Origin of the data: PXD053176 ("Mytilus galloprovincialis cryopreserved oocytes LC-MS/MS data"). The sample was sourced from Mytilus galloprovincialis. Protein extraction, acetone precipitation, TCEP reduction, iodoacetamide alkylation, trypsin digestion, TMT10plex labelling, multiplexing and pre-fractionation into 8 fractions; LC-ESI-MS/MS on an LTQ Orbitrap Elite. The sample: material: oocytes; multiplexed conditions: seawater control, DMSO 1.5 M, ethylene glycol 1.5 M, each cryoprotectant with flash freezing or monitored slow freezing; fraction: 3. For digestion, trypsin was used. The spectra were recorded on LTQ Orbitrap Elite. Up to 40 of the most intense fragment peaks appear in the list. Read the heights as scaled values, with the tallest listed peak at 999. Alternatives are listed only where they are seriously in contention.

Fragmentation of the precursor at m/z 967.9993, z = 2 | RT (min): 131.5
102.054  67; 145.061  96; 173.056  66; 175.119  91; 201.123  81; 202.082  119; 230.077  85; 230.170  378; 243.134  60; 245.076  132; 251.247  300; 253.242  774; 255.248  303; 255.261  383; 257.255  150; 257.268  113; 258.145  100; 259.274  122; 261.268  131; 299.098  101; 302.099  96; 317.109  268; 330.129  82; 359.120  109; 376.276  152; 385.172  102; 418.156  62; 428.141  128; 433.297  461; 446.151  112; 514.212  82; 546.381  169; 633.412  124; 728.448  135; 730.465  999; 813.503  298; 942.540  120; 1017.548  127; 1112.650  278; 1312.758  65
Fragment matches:
376.28	y1
433.30	y2
546.38	y3
633.41	y4
730.47	y5
145.06	b2
202.08	b3
317.11	b4
446.15	b5
813.50	y6-CH4SO
942.54	y7-CH4SO
1112.65	y9-CH4SO
1312.76	y11-CH4SO
299.10	b4-H2O
428.14	b5-H2O
418.16	a5
230.08	GGD internal
258.15	SLG internal
302.10	GDE internal
359.12	GGDE internal
102.05	Imm-E
230.17	cleaved tag
Possible sequences:
- SGGDELSLGLEM(+15.99)PSLGK(+229.16) (confident)
Mods: oxidation on M12 and a TMT 6/10/11-plex tag on K17
Elemental formula: C79[13C]4H140N19[15N]O30S
Monoisotopic mass: 1933.9869 Da
Precursor error: -1.5 ppm
Bonds covered: 9 of 16
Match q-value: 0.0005
Species: Mytilus galloprovincialis
Order not fixed by the main ion series: S1-G2, L6-M12